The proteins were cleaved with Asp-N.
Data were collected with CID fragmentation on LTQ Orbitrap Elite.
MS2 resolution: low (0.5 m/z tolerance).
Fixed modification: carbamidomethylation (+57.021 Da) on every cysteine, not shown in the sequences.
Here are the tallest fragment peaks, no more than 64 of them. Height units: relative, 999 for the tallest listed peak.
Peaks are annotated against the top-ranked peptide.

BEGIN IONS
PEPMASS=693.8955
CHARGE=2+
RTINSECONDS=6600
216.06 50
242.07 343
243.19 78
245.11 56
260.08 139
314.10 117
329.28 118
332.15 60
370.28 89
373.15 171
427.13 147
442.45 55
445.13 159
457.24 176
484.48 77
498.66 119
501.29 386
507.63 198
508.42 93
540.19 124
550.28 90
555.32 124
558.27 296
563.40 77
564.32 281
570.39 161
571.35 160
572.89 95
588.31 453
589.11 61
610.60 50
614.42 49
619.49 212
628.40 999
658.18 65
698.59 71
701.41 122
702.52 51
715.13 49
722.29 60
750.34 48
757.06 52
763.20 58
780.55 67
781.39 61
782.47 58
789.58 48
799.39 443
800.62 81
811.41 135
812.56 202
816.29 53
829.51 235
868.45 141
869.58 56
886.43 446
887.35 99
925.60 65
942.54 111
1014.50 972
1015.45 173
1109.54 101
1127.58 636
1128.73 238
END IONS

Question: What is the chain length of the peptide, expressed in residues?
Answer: It contains 12 residues.

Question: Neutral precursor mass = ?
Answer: A neutral mass of 1385.776 Da follows from (m/z − 1.00728) × 2.

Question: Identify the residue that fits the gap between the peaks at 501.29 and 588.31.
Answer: The match is serine (S): gap 87.02, residue mass 87.03.

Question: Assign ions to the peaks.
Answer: 260.08 y2, 373.15 y3, 501.29 y4, 588.31 y5, 701.41 y6, 829.51 y7, 942.54 y8, 245.11 b2, 332.15 b3, 445.13 b4, 558.27 b5, 799.39 b7, 886.43 b8, 1014.50 b9, 1127.58 b10, 564.32 b10²⁺, 628.40 b11²⁺, 242.07 y2-H2O, 570.39 y5-H2O, 925.60 y8-NH3, 314.10 b3-H2O, 427.13 b4-H2O, 540.19 b5-H2O, 868.45 b8-H2O, 1109.54 b10-H2O, 702.52 y6 isotope, 869.58 b8-H2O isotope, 887.35 b8 isotope, 1015.45 b9 isotope, 1128.73 b10 isotope

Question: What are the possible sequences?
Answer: DESLLQLSKLQL
Chance of being right: 99%
Competing matches: none found

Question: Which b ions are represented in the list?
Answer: b2, b3, b4, b5, b7, b8, b9, b10 and b11.

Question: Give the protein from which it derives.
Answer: Endocytosis protein end4 (end4, Q9P6L5), residues 651 to 662.